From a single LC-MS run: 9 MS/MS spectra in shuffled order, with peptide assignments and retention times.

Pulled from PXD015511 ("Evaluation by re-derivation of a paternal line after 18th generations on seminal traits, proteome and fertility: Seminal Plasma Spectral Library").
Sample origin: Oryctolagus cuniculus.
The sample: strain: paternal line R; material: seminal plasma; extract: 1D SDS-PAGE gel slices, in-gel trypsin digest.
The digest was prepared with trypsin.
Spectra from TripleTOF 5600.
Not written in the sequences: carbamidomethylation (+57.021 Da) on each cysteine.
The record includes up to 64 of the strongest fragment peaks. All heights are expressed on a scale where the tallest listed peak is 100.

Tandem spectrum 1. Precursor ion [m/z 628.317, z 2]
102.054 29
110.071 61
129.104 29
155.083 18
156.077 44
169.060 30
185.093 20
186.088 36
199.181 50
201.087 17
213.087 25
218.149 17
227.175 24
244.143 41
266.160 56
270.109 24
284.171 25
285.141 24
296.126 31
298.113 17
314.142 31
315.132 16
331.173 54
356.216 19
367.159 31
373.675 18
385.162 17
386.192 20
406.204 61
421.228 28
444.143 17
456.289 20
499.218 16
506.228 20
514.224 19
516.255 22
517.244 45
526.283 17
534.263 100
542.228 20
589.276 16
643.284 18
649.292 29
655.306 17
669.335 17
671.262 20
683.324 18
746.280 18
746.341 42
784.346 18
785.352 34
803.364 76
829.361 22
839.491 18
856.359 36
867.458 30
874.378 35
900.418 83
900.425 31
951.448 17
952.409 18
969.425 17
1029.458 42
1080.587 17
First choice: LLEACTFHKH
Conf.: near certain
What each peak is:
ion	m/z
imm E	102.05
imm H	110.07
y1	156.08
a2	199.18
b2	227.18
y2-H2O	266.16
y2	284.17
b3	356.22
y3	421.23
y8-H2O++	506.23
y5	669.34
y7	900.42
y8	1029.46
Another precursor seems to contribute: GQETSTDHLPAKEQEPSEAEAPGPDQGSSR (5+), giving b2 186.09, b3 315.13, y4 406.20, y5 534.26, y6 649.29, y7 746.34, y8 803.36, b9 969.43
Elution time: 16.9 minutes

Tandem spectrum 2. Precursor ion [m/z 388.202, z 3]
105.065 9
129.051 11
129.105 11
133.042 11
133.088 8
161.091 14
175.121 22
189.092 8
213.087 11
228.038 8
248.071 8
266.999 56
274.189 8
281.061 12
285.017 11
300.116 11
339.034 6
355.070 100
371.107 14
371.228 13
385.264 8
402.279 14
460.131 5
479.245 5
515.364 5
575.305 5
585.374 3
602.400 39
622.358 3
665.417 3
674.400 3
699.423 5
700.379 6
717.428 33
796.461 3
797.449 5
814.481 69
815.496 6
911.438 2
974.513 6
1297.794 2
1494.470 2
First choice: TSCPDSIKVR
Conf.: near certain
What each peak is:
ion	m/z
imm C(cam)	133.04
a2	161.09
y1	175.12
y2	274.19
y3	402.28
y8-NH3++	479.25
y4	515.36
y5-NH3	585.37
y5	602.40
y6-H2O	699.42
y6	717.43
y7-H2O	796.46
y7-NH3	797.45
y7	814.48
y8	974.51
Elution time: 14.7 minutes

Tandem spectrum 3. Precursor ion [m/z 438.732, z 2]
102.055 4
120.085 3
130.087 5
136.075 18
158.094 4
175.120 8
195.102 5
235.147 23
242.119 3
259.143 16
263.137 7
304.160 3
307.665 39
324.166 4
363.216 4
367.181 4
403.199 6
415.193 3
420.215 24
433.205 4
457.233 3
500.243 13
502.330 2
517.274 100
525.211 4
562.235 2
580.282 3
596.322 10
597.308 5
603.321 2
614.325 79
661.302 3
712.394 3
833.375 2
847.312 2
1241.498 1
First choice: YVPPGSTR
Conf.: near certain
What each peak is:
ion	m/z
imm Y	136.08
y1-NH3	158.09
y1	175.12
a2	235.15
y5++	259.14
b2	263.14
y6++	307.67
y4-NH3	403.20
y4	420.22
y5-NH3	500.24
y5	517.27
y6-H2O	596.32
y6-NH3	597.31
y6	614.33
Elution time: 11.3 minutes

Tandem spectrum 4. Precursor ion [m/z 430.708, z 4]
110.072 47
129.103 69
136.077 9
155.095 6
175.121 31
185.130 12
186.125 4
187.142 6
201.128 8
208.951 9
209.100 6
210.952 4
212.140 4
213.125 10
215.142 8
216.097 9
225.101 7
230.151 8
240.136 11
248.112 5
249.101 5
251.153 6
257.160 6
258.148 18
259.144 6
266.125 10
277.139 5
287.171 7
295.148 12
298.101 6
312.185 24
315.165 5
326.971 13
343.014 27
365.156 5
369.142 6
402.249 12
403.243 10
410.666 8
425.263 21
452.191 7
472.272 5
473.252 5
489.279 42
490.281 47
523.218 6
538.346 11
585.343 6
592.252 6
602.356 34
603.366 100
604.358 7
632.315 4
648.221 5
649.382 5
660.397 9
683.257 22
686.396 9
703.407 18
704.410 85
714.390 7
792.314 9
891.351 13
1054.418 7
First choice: HQADACHAYQIIHR
Conf.: near certain
What each peak is:
ion	m/z
imm H	110.07
imm Y	136.08
y1	175.12
b2-H2O	248.11
b2-NH3	249.10
b2	266.13
y2-NH3	295.15
b7++	410.67
y3	425.26
b4	452.19
b5	523.22
y4	538.35
y5-NH3	649.38
b6	683.26
b8	891.35
b9	1054.42
Elution time: 17.6 minutes

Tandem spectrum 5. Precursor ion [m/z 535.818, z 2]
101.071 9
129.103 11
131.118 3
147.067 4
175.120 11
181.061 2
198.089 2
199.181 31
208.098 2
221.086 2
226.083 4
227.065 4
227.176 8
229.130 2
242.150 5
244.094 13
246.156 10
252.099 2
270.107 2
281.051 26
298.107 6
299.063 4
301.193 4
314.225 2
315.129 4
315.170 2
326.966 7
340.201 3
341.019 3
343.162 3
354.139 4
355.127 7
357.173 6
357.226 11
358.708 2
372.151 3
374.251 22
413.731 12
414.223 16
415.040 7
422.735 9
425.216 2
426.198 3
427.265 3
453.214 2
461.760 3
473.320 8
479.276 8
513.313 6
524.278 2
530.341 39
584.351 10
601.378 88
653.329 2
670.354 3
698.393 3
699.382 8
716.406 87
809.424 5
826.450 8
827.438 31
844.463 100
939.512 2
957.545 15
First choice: LLQDAGVKAR
Conf.: near certain
What each peak is:
ion	m/z
imm Q	101.07
y1	175.12
a2	199.18
b2	227.18
y2-NH3	229.13
LQ internal	242.15
QD internal	244.09
y2	246.16
y6++	301.19
QDA internal	315.13
DAGV internal	343.16
y3-NH3	357.23
y7++	358.71
QDAG internal	372.15
y3	374.25
y8-H2O++	413.73
y8-NH3++	414.22
y8++	422.74
y4	473.32
y9++	479.28
y5-NH3	513.31
y5	530.34
y6-NH3	584.35
y6	601.38
y7-H2O	698.39
y7-NH3	699.38
y7	716.41
y8-H2O	826.45
y8-NH3	827.44
y8	844.46
y9	957.55
Elution time: 14.0 minutes

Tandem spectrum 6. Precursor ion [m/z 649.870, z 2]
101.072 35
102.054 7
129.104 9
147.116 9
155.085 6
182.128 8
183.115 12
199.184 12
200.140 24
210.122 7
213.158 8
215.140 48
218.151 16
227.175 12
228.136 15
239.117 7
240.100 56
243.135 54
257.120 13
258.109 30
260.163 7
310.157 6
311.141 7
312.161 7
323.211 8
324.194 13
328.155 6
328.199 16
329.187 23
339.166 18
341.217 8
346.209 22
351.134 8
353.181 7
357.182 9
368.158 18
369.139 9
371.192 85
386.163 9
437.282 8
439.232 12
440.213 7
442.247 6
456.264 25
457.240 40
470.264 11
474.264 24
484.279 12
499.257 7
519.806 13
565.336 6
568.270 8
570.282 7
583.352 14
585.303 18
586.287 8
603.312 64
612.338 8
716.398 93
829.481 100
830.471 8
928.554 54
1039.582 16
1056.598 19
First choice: LEQVLLEQQAK
Conf.: near certain
What each peak is:
ion	m/z
imm Q	101.07
y1-H2O	129.10
y2-H2O	200.14
a2	215.14
y2	218.15
LL internal	227.18
QV internal	228.14
EQ-H2O internal	240.10
b2	243.14
EQ internal	258.11
y3-H2O	328.20
y3-NH3	329.19
QVL internal	341.22
y3	346.21
b3-H2O	353.18
b3	371.19
y8-NH3++	456.26
y4-NH3	457.24
b4	470.26
y4	474.26
LLEQ internal	484.28
LEQQ internal	499.26
y9-H2O++	519.81
b5-H2O	565.34
b5	583.35
y5-H2O	585.30
y5-NH3	586.29
y5	603.31
y6	716.40
y7	829.48
y8	928.55
y9-NH3	1039.58
y9	1056.60
Elution time: 25.1 minutes

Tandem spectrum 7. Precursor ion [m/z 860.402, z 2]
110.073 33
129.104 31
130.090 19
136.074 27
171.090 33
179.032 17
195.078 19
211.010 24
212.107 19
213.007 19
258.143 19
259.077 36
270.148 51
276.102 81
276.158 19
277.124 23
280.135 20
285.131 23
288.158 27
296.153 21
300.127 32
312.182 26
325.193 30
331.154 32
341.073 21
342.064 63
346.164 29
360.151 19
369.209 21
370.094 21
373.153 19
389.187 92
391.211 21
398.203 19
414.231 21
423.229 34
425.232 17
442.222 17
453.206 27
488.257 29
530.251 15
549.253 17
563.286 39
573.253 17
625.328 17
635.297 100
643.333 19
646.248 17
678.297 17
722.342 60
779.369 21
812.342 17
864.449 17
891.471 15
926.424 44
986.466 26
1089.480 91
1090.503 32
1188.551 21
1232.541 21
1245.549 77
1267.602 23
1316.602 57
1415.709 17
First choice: M(+15.99)QLVM(+15.99)VTYSPDFEK
Conf.: near certain
What each peak is:
ion	m/z
y1-H2O	129.10
imm Y	136.07
b2-CH4SO	212.11
y2-H2O	258.14
b2-NH3	259.08
b2	276.10
y2	276.16
b3	389.19
y3	423.23
b4	488.26
b5	635.30
y6	722.34
y8	986.47
y10	1232.54
Elution time: 34.8 minutes

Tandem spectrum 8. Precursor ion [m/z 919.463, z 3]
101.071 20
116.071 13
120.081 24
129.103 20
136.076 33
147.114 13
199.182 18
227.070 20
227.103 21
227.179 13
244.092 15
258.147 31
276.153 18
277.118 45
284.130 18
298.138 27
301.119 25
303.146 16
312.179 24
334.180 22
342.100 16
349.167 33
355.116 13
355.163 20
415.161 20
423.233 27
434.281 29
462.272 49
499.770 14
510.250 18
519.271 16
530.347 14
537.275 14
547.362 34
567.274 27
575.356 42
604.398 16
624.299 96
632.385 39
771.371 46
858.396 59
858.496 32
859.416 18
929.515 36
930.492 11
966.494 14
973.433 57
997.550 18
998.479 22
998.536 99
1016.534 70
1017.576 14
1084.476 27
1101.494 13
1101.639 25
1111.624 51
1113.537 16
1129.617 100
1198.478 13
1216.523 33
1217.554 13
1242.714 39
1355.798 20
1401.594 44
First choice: KGYILGPEASIILGQDQDSFGGSFEK
Conf.: near certain
What each peak is:
ion	m/z
imm Q	101.07
imm F	120.08
y1-H2O	129.10
imm Y	136.08
y1	147.11
PE internal	227.10
QD internal	244.09
y2-H2O	258.15
y2	276.15
FE internal	277.12
GYI internal	334.18
GPEA internal	355.16
b4	462.27
b10-H2O++	499.77
y4	510.25
a5	547.36
y5	567.27
b5	575.36
y6	624.30
b6	632.39
y7	771.37
y8	858.40
b9	929.52
y9	973.43
b10-H2O	998.54
b10	1016.53
y10-NH3	1084.48
y10	1101.49
a11	1101.64
b11-H2O	1111.62
b11	1129.62
y11-H2O	1198.48
y11	1216.52
b12	1242.71
b13	1355.80
y13	1401.59
Elution time: 47.8 minutes

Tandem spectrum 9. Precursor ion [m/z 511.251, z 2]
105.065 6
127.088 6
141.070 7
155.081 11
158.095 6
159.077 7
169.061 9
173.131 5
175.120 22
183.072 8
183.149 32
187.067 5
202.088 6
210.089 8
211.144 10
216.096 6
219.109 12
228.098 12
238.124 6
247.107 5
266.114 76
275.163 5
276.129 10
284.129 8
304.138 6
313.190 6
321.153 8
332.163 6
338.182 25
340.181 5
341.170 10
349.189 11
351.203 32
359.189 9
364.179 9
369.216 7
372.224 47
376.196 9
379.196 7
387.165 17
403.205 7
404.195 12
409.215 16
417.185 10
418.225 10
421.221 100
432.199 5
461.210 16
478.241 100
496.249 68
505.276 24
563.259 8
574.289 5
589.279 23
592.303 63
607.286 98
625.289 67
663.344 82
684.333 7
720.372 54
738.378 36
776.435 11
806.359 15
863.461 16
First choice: EGPLEGTYR
Conf.: near certain
What each peak is:
ion	m/z
GP-CO internal	127.09
GP internal	155.08
y1-NH3	158.10
a2	159.08
b2-H2O	169.06
y1	175.12
PL-CO internal	183.15
PL internal	211.14
b3-H2O	266.11
b3	284.13
y2-NH3	321.15
y2	338.18
b4-H2O	379.20
y7-H2O++	409.22
y7++	418.23
y3-H2O	421.22
y4-H2O	478.24
y4	496.25
y5-H2O	607.29
y5	625.29
b7	684.33
y6-H2O	720.37
y6	738.38
Elution time: 13.3 minutes